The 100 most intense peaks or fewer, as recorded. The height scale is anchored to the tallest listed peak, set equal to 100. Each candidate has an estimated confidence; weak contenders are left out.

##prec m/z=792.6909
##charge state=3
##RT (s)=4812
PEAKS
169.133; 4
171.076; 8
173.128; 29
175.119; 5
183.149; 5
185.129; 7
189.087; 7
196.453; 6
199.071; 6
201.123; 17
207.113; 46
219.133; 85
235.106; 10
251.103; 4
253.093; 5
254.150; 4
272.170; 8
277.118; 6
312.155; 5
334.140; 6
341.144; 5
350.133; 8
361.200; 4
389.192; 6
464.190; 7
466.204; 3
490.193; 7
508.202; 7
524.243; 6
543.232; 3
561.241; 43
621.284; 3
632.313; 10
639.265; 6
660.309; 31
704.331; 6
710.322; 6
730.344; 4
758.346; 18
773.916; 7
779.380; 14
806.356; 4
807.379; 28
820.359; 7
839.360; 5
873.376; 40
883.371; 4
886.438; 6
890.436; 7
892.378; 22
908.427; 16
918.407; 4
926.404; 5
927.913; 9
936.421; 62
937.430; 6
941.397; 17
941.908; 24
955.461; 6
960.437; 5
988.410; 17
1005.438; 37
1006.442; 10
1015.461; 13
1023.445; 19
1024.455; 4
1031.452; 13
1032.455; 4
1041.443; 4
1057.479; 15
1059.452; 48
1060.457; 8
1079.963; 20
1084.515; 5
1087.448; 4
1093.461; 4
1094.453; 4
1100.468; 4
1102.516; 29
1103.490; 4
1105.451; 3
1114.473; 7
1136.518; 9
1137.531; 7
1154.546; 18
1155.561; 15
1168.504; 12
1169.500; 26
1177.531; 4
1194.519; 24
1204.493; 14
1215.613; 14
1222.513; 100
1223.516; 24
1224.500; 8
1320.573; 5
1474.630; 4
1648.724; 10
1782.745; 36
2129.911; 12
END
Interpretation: SFDSALHDWYPPGHGDVFESL
Match confidence: 0.99
Chemical formula: C110H146N26O34
Monoisotopic mass: 2375.0495 Da
Mass error: +0.6 ppm
Intensity explained: 45%
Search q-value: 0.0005
Measured neutral mass: 2375.051 Da
Identified fragments: 201.12 y2-H2O, 207.11 a2, 219.13 y2, 235.11 b2, 350.13 b3, 389.19 PPGH internal, 464.19 PGHGD internal, 490.19 b5-H2O, 508.20 b5, 561.24 PPGHGD internal, 621.28 b6, 730.34 a7, 758.35 b7, 873.38 b8, 960.44 y9, 1031.45 a9, 1032.46 a9 M+1, 1041.44 b9-H2O, 1057.48 y10, 1059.45 b9, 1060.46 b9 M+1, 1154.55 y11, 1194.52 a10, 1204.49 b10-H2O, 1222.51 b10, 1223.52 b10 M+1, 1782.75 b16

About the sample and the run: Organism of origin: Sordaria macrospora. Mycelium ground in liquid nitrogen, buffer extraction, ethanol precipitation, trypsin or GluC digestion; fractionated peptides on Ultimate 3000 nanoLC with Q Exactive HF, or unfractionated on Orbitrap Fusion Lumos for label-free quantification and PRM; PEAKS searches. The sample: strain: R19027 (wild type); genotype: wild type; genome: PRJNA391581; material: mycelium; time: 7 days; medium: BMM liquid medium; method: trypsin digestion, pH 8. The peptides come from proteins digested with trypsin.